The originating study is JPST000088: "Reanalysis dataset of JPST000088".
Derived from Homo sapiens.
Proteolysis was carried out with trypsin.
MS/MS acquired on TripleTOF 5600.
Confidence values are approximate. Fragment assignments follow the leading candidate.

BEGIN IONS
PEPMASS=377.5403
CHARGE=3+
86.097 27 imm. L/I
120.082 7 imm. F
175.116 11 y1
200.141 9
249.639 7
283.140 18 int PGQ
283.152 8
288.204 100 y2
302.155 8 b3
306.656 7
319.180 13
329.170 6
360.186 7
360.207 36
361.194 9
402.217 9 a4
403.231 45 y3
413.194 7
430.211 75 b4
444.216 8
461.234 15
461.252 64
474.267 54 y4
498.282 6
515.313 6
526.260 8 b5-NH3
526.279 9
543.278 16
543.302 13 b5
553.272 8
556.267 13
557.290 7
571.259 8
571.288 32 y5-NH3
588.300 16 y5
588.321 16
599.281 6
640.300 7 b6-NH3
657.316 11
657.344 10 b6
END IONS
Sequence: FPGQLNADLR, probability 90%
Modified residues: none | Chemical formula: C50H79N15O15 | Calculated monoisotopic mass: 1129.5880 Da | Share of listed intensity explained: 59% | Backbone bonds with an ion: 7 of 9 | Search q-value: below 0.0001 | Precursor neutral mass: 1129.599 Da | Order not shown by the fragments: F1-G3